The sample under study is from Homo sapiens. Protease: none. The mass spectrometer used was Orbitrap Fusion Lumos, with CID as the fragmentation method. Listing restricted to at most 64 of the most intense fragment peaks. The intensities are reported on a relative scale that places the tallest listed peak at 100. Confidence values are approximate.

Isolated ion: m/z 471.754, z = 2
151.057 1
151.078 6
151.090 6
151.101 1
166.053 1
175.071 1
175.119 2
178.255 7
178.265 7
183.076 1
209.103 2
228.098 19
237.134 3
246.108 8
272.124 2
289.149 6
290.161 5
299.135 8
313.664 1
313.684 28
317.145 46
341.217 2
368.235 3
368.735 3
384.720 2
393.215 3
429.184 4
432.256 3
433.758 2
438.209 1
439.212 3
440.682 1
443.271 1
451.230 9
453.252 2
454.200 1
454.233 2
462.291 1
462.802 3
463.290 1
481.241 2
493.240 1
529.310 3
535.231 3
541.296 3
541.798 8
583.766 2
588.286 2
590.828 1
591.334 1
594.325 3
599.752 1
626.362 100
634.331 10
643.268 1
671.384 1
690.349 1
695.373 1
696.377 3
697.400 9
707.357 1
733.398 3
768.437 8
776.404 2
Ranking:
* SSAAPPTVGR, 0.99
PTMs: none | Formula: C39H67N13O14 | Calculated monoisotopic mass: 941.4930 Da
Fragment ions:
| m/z | ion |
|---|---|
| 175.119 | y_1 |
| 432.256 | y_4 |
| 529.310 | y_5 |
| 626.362 | y_6 |
| 313.684 | y_6++ |
| 697.400 | y_7 |
| 768.437 | y_8 |
| 384.720 | y_8++ |
| 175.071 | b_2 |
| 246.108 | b_3 |
| 317.145 | b_4 |
| 228.098 | b_3-H2O |
| 299.135 | b_4-H2O |
| 493.240 | b_6-H2O |
| 289.149 | a_4 |